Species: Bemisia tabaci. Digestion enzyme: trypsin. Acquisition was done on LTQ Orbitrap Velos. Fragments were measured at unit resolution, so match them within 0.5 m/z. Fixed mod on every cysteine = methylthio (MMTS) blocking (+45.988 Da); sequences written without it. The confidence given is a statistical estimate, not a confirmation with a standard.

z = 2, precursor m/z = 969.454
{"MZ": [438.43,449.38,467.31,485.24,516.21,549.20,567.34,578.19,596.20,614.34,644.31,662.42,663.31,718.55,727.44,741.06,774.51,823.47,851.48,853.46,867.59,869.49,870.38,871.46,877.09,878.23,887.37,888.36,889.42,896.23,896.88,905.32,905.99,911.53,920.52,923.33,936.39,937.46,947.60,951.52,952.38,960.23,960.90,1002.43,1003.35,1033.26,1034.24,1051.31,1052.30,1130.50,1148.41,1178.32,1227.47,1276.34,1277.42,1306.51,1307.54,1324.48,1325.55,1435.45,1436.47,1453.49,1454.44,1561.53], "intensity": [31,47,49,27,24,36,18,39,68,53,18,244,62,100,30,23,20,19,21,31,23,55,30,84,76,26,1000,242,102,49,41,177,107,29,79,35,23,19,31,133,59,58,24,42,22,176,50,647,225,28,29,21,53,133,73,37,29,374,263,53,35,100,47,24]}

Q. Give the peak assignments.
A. 662.42 y6, 887.37 y8 +PQ, 1002.43 y9 +D, 1227.47 y11 +PK, 1324.48 y12 +P, 1453.49 y13 +E, 727.44 y13^2, 905.32 y17^2, 485.24 b6, 936.39 b10, 1051.31 b11 +D, 1148.41 b12 +P, 1276.34 b13 +Q, 1561.53 b16 +PST, 644.31 y6-H2O, 1306.51 y12-H2O, 1435.45 y13-H2O, 596.20 b7-H2O, 1033.26 b11-H2O, 663.31 y6 M+1, 888.36 y8 M+1, 1003.35 y9 M+1, 1052.30 b11 M+1, 1277.42 b13 M+1, 1325.55 y12 M+1, 1454.44 y13 M+1

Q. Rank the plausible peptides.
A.
* GAGPSDEPPKDPQPSTTEK (0.99)

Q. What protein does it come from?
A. Proteasome subunit alpha type (BEMITA_LOCUS12030, A0A9P0F5X3), residues 243 to 261.

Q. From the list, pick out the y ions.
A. y6, y8, y9, y11, y12, y13 and y17.

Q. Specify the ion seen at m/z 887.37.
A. The peak at m/z 887.37 is assigned to y8, which represents the last 8 residues (PQPSTTEK), charge 1+.

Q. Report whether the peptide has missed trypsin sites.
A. 1; cleavage was missed after K10.